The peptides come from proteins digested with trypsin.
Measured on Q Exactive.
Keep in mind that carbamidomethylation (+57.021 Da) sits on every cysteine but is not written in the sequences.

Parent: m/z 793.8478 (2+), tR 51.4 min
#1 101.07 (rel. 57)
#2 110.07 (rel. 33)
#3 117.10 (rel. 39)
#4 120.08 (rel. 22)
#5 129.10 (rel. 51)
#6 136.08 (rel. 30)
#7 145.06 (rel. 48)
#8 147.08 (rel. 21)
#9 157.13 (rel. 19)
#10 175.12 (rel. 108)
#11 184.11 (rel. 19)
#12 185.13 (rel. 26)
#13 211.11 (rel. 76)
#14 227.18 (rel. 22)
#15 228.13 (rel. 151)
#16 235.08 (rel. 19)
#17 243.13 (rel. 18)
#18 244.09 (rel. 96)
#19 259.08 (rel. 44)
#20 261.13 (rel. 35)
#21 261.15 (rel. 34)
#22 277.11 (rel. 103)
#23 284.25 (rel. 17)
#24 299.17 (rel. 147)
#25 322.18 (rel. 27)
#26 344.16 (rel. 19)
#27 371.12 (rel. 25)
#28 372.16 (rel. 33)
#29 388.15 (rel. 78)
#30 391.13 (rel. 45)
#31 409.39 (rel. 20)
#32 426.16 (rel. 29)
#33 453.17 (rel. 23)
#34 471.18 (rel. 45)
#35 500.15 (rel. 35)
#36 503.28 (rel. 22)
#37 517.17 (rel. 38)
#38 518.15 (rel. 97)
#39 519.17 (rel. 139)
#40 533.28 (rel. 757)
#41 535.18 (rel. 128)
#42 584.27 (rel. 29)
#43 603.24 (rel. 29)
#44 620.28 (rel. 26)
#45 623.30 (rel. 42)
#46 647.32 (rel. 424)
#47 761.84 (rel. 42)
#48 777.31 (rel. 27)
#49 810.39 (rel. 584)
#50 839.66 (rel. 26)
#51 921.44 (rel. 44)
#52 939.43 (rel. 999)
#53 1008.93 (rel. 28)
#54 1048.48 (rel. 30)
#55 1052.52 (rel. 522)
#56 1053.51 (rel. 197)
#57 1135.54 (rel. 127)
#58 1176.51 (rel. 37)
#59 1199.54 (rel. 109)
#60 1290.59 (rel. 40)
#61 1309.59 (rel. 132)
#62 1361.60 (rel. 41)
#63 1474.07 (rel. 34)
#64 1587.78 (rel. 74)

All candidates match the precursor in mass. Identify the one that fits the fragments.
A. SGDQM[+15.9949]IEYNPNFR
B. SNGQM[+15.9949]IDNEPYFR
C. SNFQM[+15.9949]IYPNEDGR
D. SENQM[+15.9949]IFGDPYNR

SGDQM[+15.9949]IEYNPNFR, candidate A. Matched fragment ions of the b and y series: 12 for A, 3 for B, 2 for C and 1 for D.

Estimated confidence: 99%
Interpreted peaks: 175.12 y1, 322.18 y2, 533.28 y4, 647.32 y5, 810.39 y6, 939.43 y7, 1052.52 y8, 1199.54 y9, 145.06 b2, 388.15 b4, 535.18 b5, 777.31 b7, 921.44 y7-H2O, 1309.59 y10-H2O, 371.12 b4-NH3, 471.18 b5-CH4SO, 517.17 b5-H2O, 518.15 b5-NH3, 584.27 b6-CH4SO, 243.13 int(IE), 244.09 int(DQ), 261.13 int(M[+15.9949]I), 391.13 int(DQM[+15.9949]), 101.07 imm. Q, 120.08 imm. F, 136.08 imm. Y